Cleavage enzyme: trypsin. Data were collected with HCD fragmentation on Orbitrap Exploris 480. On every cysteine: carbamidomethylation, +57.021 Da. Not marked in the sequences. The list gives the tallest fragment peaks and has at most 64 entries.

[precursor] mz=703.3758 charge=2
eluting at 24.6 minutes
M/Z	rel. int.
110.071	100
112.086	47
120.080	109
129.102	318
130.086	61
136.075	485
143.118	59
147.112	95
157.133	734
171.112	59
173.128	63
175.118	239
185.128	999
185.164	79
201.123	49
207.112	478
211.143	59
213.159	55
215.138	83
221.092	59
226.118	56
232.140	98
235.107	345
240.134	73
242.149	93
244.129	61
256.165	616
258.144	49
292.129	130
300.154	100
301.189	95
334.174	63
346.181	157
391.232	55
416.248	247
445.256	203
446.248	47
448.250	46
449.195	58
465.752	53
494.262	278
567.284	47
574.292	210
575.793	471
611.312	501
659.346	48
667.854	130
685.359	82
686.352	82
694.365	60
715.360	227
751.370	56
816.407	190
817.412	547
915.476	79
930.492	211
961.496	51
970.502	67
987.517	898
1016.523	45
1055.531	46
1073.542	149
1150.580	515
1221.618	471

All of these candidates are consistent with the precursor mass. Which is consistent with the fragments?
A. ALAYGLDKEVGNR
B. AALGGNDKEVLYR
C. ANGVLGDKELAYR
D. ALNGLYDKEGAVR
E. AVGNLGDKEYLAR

A fits best. b and y ions with a match: 16 for A, 5 for B, 2 for C, 5 for D and 3 for E.

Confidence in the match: secure, 99%
Peak identities: 175.118 [y1], 346.181 [y3], 574.292 [y5], 817.412 [y7], 930.492 [y8], 465.752 [y8^2+], 987.517 [y9], 494.262 [y9^2+], 1150.580 [y10], 575.793 [y10^2+], 1221.618 [y11], 611.312 [y11^2+], 667.854 [y12^2+], 185.128 [b2], 256.165 [b3], 961.496 [b9], 685.359 [y6-17], 567.284 [y10-17^2+], 659.346 [y12-17^2+], 686.352 [b7-18], 157.133 [a2], 694.365 [precursor-18^2+], 143.118 [internal-GL-28], 171.112 [internal-GL], 207.112 [internal-AY-28], 221.092 [internal-YG], 235.107 [internal-AY], 240.134 [internal-KE-18], 244.129 [internal-DK], 258.144 [internal-KE], 292.129 [internal-AYG], 334.174 [internal-YGL], 112.086 [R-17 immonium], 136.075 [Y immonium]